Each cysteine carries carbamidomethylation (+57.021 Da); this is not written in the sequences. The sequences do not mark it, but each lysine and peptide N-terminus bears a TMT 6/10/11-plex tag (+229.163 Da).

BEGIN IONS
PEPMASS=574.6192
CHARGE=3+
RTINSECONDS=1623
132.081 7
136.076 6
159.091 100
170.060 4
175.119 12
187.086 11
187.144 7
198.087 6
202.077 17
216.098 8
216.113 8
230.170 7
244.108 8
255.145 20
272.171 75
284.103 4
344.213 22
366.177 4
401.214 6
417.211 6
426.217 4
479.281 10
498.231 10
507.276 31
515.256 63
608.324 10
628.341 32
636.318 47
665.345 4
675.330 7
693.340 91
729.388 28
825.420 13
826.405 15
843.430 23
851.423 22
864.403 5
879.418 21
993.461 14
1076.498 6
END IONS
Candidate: NYEGWNTINEPR
Posterior probability: 99%
Formula: C73[13C]4H113N20[15N]O24
Theoretical neutral mass: 1720.8372 Da
Share of listed intensity explained: 91%
Bonds covered: 11 of 11
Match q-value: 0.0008
Observed mass: 1720.836 Da
Order taken from the database: none
Ions assigned: [(175.119, "y(1)"), (272.171, "y(2)"), (401.214, "y(3)"), (515.256, "y(4)"), (628.341, "y(5)"), (729.388, "y(6)"), (843.430, "y(7)"), (344.213, "b(1)"), (507.276, "b(2)"), (636.318, "b(3)"), (693.340, "b(4)"), (879.418, "b(5)"), (993.461, "b(6)"), (255.145, "y(2)-NH3"), (498.231, "y(4)-NH3"), (825.420, "y(7)-H2O"), (826.405, "y(7)-NH3"), (675.330, "b(4)-H2O"), (1076.498, "b(7)-H2O"), (479.281, "a(2)"), (608.324, "a(3)"), (665.345, "a(4)"), (851.423, "a(5)"), (198.087, "int. NT-H2O"), (216.098, "int. NT"), (216.113, "int. GW-CO"), (244.108, "int. GW"), (136.076, "imm. Y"), (159.091, "imm. W"), (230.170, "tag ion")]

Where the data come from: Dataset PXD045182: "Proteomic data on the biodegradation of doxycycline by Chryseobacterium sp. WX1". Organism of origin: Chryseobacterium sp. P567. Experimental condition: strain: WX1; material: cells; time: 24 h; medium: doxycycline degradation medium. Proteolysis: trypsin. MS/MS on Orbitrap Exploris 480, fragmentation by HCD.